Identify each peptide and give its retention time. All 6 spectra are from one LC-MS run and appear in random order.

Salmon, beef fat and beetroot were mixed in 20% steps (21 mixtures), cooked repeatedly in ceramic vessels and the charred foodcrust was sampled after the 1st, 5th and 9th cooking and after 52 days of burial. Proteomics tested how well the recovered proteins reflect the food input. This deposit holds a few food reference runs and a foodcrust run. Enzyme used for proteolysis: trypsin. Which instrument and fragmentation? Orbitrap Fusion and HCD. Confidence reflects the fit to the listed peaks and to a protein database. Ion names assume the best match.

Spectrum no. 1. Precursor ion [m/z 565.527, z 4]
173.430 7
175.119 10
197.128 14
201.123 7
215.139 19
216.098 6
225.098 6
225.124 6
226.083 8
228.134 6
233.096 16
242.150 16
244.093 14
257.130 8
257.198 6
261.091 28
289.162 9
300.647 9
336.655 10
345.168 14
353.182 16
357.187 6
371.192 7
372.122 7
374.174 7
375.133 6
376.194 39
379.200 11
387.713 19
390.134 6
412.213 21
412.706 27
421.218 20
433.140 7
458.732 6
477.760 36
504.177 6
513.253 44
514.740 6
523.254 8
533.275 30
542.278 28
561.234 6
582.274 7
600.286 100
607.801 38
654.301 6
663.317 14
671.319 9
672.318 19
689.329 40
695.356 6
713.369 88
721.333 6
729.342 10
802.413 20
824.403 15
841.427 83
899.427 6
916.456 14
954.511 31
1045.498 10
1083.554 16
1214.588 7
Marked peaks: y1 +R at 175.119, y2 +N at 289.162, y3 +S at 376.194, y4 +H at 513.253, y4^2 at 257.130, y5 +S at 600.286, y5^2 at 300.647, y6 +L at 713.369, y6^2 at 357.187, y7 +Q at 841.427, y7^2 at 421.218, y8 +I at 954.511, y8^2 at 477.760, y9 +E at 1083.554, y9^2 at 542.278, y10 +M at 1214.588, y10^2 at 607.801, y11^2 +E at 672.318, y12^2 +N at 729.342, b2 +KK at 257.198, b6 at 689.329, b6^2 at 345.168, b7 +L at 802.413, b8 +N at 916.456, b8^2 at 458.732, b9 +E at 1045.498, b9^2 at 523.254, y5-H2O at 582.274, y6-H2O at 695.356, y7-NH3 at 824.403, y7-H2O^2 at 412.213, y7-NH3^2 at 412.706, y9-H2O^2 at 533.275, y11-H2O^2 at 663.317, b6-H2O at 671.319, b6-NH3^2 at 336.655, b8-NH3 at 899.427, b9-NH3^2 at 514.740, int LS at 201.123, int NE-CO at 216.098, int SH at 225.098, int NE-H2O at 226.083, int LN at 228.134, int ME-CO at 233.096, int IQ at 242.150, int NE at 244.093, int ME at 261.091, int EIQ-H2O at 353.182, int EIQ at 371.192, int EME-H2O at 372.122, int MEI at 374.174, int NEM at 375.133, int EME at 390.134, int MEGD at 433.140, int NEME at 504.177
Ranked matches:
#1 KKMEGDLNEMEIQLSHSNR (confident, 99%)
Retention time: 30.1 min

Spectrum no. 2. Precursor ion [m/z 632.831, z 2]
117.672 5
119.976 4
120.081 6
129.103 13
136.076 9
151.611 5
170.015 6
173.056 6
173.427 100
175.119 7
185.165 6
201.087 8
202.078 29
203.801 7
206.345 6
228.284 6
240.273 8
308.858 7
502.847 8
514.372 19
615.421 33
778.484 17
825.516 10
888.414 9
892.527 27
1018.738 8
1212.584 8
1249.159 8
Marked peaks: y1 +R at 175.119, y4 +ILL at 514.372, y5 +T at 615.421, y6 +Y at 778.484, y7 +N at 892.527, b2 +GD at 173.056, immonium Y at 136.076
Ranked matches:
#1 GDAENYTILLR (confident, 99%)
Retention time: 38.3 min

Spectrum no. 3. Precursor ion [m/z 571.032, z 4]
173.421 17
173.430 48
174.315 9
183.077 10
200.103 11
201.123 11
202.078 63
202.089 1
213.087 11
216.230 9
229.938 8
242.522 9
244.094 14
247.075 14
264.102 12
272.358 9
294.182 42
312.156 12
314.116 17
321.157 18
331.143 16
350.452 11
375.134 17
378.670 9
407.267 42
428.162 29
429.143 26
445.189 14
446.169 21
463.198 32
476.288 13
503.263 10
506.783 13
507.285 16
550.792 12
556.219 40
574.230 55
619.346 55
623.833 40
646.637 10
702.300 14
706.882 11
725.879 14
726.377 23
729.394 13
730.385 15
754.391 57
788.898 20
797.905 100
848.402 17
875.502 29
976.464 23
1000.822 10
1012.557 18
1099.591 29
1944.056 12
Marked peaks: y2 +FK at 294.182, y3 +L at 407.267, y5 +PD at 619.346, y7 +KQ at 875.502, y8 +H at 1012.557, y8^2 at 506.783, y9 +S at 1099.591, y10^2 +F at 623.833, y12^2 +GF at 725.879, y13^2 +G at 754.391, y13^3 at 503.263, y14^2 +S at 797.905, b2 +QA at 200.103, b3 +M at 331.143, b4 +D at 446.169, b5 +Q at 574.230, y6-H2O at 729.394, y6-NH3 at 730.385, y14-H2O^2 at 788.898, b2-NH3 at 183.077, b3-NH3 at 314.116, b4-H2O at 428.162, b4-NH3 at 429.143, b5-H2O at 556.219, int IS at 201.123, int PD at 213.087, int DQ at 244.094, int MD at 247.075, int MDQ at 375.134, y8^2 isotope at 507.285, y12^2 isotope at 726.377
Ranked matches:
#1 QAMDQISGGFFSHKQPDLFK (confident, 99%)
Retention time: 38.0 min

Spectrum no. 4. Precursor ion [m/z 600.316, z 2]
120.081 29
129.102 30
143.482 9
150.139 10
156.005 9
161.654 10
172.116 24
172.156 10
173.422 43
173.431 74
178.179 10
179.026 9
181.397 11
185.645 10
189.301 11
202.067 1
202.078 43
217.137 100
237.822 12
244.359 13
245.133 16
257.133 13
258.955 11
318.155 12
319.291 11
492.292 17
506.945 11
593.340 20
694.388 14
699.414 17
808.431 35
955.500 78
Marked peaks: y4 at 492.292, y5 +T at 593.340, y6 +T at 694.388, y7 +N at 808.431, y8 +F at 955.500, b2 +MI at 245.133, a2 at 217.137, immonium F at 120.081
Ranked matches:
#1 MIFNTTGLFR (confident, 99%)
Retention time: 42.5 min

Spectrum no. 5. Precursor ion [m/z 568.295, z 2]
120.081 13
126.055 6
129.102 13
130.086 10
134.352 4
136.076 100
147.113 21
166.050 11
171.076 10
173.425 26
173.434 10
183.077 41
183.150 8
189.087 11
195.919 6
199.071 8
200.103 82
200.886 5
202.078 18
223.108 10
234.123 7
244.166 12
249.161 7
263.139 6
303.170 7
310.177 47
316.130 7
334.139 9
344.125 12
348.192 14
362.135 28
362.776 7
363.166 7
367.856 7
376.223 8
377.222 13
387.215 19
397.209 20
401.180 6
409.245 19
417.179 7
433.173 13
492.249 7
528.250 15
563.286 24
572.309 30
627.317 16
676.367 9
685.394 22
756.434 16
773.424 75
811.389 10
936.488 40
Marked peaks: y1 +K at 147.113, y3 +MV at 377.222, y4 +D at 492.249, y5 +A at 563.286, y6 +I at 676.367, y7 +P at 773.424, y7^2 at 387.215, y8 +Y at 936.488, b2 +AQ at 200.103, b3 +Y at 363.166, y1-H2O at 129.102, y1-NH3 at 130.086, b2-NH3 at 183.077, b6-NH3 at 627.317, int PIAD at 397.209, int ADMV at 417.179, int PIADM at 528.250, immonium Y at 136.076
Ranked matches:
#1 AQYPIADMVK (confident, 99%)
Retention time: 34.4 min

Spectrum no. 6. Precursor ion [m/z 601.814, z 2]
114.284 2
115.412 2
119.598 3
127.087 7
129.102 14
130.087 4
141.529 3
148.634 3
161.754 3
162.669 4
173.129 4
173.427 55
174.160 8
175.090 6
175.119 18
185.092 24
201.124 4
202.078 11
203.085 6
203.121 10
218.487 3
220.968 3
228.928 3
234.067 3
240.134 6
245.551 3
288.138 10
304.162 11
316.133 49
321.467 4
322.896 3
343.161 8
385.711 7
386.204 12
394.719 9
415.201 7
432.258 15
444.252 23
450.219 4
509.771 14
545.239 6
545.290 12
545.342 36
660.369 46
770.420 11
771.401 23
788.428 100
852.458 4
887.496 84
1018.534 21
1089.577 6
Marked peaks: y1 +R at 175.119, y2 +E at 304.162, y3 +K at 432.258, y4 +I at 545.342, y5 +D at 660.369, y6 +Q at 788.428, y6^2 at 394.719, y7 +V at 887.496, y7^2 at 444.252, y8 +M at 1018.534, y8^2 at 509.771, y9 +A at 1089.577, y9^2 at 545.290, b2 +(ac)-AA at 185.092, b3 +M at 316.133, b4 +V at 415.201, y6-H2O at 770.420, y6-NH3 at 771.401, y6-H2O^2 at 385.711, y6-NH3^2 at 386.204, a3 at 288.138, int AM-CO at 175.090, int AM at 203.085, int VQD at 343.161
Ranked matches:
#1 (ac)-AAMVQDIKER (confident, 99%)
Retention time: 33.6 min